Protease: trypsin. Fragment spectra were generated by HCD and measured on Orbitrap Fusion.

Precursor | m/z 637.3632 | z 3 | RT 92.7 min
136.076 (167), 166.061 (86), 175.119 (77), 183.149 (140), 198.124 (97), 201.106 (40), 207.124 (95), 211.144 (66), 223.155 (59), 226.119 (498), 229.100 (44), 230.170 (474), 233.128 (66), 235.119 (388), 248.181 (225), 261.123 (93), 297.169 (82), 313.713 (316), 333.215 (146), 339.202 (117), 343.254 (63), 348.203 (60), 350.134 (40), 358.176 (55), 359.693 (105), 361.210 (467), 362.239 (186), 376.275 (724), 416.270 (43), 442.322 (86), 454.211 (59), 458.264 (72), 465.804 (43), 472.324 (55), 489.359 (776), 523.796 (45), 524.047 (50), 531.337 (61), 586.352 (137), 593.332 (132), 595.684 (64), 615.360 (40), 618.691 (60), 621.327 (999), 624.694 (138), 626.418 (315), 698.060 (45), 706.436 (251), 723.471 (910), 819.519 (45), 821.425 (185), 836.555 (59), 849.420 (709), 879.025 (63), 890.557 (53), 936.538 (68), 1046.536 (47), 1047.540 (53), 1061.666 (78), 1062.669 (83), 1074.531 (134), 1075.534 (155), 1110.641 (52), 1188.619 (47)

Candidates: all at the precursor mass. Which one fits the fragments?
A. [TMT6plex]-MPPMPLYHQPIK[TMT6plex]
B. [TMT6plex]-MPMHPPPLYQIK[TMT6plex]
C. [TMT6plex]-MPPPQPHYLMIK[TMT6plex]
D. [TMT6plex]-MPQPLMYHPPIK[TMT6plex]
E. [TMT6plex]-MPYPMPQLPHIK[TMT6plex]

Answer: E
Matches (b and y ions) = 4 for A, 4 for B, 4 for C, 4 for D and 14 for E.

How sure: 99%
Peaks accounted for:
376.275: y1
489.359: y2
626.418: y3
313.713: y3++
723.471: y4
362.239: y4++
836.555: y5
1061.666: y7
531.337: y7++
361.210: b1
458.264: b2
621.327: b3
849.420: b5
1074.531: b7
333.215: a1
593.332: a3
821.425: a5
1046.536: a7
183.149: int(LP-CO)
198.124: int(PQ-CO)
201.106: int(PM-CO)
207.124: int(PH-CO)
211.144: int(LP)
226.119: int(PQ)
229.100: int(PM)
233.128: int(PY-CO)
235.119: int(PH)
261.123: int(PY)
339.202: int(PQL)
348.203: int(LPH)
358.176: int(PYP)
454.211: int(PMPQ)
136.076: imm. Y
230.170: whole tag
1047.540: a7 iso1
1062.669: y7 iso1
1075.534: b7 iso1